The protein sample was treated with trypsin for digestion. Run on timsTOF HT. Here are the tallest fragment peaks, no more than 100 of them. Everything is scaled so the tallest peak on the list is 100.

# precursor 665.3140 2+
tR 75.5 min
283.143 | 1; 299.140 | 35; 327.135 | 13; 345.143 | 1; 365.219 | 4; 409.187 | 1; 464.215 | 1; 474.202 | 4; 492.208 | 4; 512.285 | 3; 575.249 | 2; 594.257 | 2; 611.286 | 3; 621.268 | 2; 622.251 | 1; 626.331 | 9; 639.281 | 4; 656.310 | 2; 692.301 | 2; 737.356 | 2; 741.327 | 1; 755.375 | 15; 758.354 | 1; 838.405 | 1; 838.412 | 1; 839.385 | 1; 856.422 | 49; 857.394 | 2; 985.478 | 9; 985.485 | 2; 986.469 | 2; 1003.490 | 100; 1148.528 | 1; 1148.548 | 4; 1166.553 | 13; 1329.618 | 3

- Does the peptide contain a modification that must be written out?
  Negative.

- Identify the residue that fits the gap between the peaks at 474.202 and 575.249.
  A gap of 101.047 fits threonine (T), residue mass 101.048.

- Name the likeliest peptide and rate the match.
  YYFTENFFAK (prob. 99%)

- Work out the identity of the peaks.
  299.14 is a2+ | 327.14 is b2+ | 345.14 is TEN internal | 365.22 is y3+ | 409.19 is NFF internal | 474.20 is b3+ | 492.21 is FTEN internal | 512.29 is y4+ | 575.25 is b4+ | 626.33 is y5+ | 656.31 is p-H2O++ | 737.36 is y6-H2O+ | 755.38 is y6+ | 838.41 is y7-H2O+ | 856.42 is y7+ | 985.48 is y8-H2O+ | 986.47 is y8-NH3+ | 1003.49 is y8+ | 1148.55 is y9-H2O+ | 1166.55 is y9+ | 1329.62 is p+

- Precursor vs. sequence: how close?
  The calculated m/z equals 665.3111; accordingly, the error equals +4.3 ppm.

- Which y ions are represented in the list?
  y3, y4, y5, y6, y7, y8 and y9.